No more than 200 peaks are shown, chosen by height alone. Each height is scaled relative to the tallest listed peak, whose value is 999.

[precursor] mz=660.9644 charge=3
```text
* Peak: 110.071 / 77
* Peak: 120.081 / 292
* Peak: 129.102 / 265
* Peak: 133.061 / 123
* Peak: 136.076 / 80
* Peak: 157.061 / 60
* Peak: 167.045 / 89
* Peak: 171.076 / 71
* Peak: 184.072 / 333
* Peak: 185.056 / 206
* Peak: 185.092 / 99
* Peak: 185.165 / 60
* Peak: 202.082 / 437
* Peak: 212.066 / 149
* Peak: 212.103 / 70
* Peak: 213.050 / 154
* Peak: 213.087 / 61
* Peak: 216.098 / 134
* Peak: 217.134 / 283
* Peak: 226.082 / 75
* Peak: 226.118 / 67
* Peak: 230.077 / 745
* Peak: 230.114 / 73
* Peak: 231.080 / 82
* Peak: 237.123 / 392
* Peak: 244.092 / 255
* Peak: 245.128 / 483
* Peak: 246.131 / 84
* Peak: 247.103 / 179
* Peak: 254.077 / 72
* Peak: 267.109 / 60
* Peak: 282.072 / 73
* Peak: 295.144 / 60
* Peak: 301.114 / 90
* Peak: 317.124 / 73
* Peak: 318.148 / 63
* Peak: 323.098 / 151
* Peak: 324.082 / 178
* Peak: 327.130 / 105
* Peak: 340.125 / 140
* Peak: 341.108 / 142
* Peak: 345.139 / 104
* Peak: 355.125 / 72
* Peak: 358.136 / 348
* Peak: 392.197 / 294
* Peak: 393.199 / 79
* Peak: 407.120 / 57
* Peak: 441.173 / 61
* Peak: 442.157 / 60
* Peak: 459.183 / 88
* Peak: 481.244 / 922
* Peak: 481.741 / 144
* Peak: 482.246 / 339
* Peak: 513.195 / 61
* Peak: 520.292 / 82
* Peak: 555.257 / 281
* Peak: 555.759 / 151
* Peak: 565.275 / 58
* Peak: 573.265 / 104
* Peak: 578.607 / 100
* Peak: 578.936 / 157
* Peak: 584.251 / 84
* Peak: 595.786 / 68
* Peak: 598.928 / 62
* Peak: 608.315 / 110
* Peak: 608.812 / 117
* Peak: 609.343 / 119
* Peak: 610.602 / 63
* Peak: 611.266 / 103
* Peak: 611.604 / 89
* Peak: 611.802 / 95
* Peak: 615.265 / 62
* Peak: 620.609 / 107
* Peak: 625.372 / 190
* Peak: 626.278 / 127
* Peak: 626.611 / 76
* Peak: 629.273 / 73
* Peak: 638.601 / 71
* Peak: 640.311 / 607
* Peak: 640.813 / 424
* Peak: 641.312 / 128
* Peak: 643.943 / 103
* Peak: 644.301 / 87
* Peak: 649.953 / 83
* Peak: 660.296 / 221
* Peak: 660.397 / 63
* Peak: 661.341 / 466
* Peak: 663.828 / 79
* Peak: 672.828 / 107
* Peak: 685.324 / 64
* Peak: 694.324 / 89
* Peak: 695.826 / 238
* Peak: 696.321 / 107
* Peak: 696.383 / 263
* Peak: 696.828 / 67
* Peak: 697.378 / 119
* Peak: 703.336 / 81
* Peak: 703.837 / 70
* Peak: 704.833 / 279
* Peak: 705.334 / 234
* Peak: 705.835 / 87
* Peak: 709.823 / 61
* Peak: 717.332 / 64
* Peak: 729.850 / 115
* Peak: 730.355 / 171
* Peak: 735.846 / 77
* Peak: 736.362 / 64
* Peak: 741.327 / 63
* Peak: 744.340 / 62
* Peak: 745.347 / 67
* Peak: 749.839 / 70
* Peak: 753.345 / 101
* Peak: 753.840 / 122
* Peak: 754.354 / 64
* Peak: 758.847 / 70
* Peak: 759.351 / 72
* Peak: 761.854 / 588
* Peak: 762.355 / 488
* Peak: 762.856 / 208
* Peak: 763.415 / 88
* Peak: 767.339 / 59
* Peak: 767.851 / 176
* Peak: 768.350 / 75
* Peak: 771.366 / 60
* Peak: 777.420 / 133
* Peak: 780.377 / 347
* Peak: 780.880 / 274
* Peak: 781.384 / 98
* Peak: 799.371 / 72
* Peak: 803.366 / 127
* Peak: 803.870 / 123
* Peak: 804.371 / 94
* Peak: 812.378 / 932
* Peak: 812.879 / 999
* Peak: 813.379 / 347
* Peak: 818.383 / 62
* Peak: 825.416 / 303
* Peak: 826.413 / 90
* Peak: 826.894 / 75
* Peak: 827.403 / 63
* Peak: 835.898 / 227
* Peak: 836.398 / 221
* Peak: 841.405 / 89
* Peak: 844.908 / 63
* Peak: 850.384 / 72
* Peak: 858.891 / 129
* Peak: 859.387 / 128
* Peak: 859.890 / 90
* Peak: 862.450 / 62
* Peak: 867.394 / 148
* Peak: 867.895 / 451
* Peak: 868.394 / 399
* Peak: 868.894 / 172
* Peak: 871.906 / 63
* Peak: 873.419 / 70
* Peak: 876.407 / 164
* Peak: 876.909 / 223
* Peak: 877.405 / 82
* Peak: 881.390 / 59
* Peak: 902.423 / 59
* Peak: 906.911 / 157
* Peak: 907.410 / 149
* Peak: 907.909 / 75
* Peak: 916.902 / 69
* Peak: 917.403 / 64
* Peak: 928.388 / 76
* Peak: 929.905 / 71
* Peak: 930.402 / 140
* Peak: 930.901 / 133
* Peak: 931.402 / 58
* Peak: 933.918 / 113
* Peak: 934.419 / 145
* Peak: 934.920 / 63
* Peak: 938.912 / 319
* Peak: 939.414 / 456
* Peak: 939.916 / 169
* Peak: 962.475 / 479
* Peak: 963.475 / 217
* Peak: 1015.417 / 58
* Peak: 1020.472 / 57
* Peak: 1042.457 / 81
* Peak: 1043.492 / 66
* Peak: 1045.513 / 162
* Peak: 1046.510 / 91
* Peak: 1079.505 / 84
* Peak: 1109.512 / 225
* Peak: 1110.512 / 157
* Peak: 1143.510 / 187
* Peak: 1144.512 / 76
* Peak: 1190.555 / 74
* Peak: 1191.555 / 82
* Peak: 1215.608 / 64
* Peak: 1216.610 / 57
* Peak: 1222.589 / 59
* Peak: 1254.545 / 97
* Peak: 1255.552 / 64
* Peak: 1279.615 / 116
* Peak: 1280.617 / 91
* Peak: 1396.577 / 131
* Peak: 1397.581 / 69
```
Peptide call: NDQTNEGIM[Oxidation]HESKPFFA
Probability correct: 0.99
Calculated mass: 1979.8683 Da
Matched intensity: 61%
Bonds covered: 13 of 16
From protein: Carbamoyl-phosphate synthase [ammonia], mitochondrial (CPS1, P31327)
Protein positions: 357-373
Order not shown by the fragments: E11-S12, P14-F15, F16-A17
Assignments:
237.123: y2
481.244: y4
609.343: y5
825.416: y7
962.475: y8
1109.512: y9
555.257: y9(2+)
1222.589: y10
611.802: y10(2+)
1279.615: y11
640.311: y11(2+)
704.833: y12(2+)
761.854: y13(2+)
812.378: y14(2+)
876.407: y15(2+)
933.918: y16(2+)
230.077: b2
358.136: b3
459.183: b4
1045.513: y9-64
1215.608: y11-64
608.315: y11-64(2+)
672.828: y12-64(2+)
695.826: y12-18(2+)
729.850: y13-64(2+)
753.345: y13-17(2+)
780.377: y14-64(2+)
803.366: y14-18(2+)
867.394: y15-18(2+)
867.895: y15-17(2+)
212.066: b2-18
213.050: b2-17
340.125: b3-18
341.108: b3-17
441.173: b4-18
442.157: b4-17
202.082: a2
212.103: QT-18 internal
216.098: TN internal
217.134: PF-28 internal
230.114: QT internal
244.092: DQ internal
245.128: PF internal
267.109: HE internal
295.144: FF internal
301.114: NEG internal
318.148: GIM[Oxidation] internal
327.130: DQT-18 internal
345.139: DQT internal
392.197: PFF internal
520.292: KPFF internal
110.071: Imm-H
120.081: Imm-F
231.080: b2 iso1
246.131: PF internal iso1
393.199: PFF internal iso1
482.246: y4 iso1
555.759: y9(2+) iso1
608.812: y11-64(2+) iso1
640.813: y11(2+) iso1
641.312: y11(2+) iso2
705.334: y12(2+) iso1
705.835: y12(2+) iso2
730.355: y13-64(2+) iso1
753.840: y13-17(2+) iso1
762.355: y13(2+) iso1
762.856: y13(2+) iso2
780.880: y14-64(2+) iso1
781.384: y14-64(2+) iso2
803.870: y14-18(2+) iso1
804.371: y14-18(2+) iso2
812.879: y14(2+) iso1
813.379: y14(2+) iso2
826.413: y7 iso1
868.394: y15-17(2+) iso1
868.894: y15-17(2+) iso2
876.909: y15(2+) iso1
877.405: y15(2+) iso2
934.419: y16(2+) iso1
934.920: y16(2+) iso2
963.475: y8 iso1
1046.510: y9-64 iso1
1110.512: y9 iso1
1216.610: y11-64 iso1
1280.617: y11 iso1

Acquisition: Origin (species): Homo sapiens. The study maps HLA class I peptides presented by primary hepatocytes isolated from liver tissue of patients with HBV infection and/or hepatocellular carcinoma, to find HBV-derived and tumour-associated antigen peptides for immunotherapy. Hepatocytes from tumour-free and tumour tissues were isolated without perfusion, HLA-I complexes were immunoprecipitated, and the eluted peptides were identified by LC-MS/MS. Experimental condition: extract: HLA-I bound peptides (immunoprecipitation). Enzyme field: none; sample not digested. Instrument = Orbitrap Fusion Lumos; fragmentation = HCD.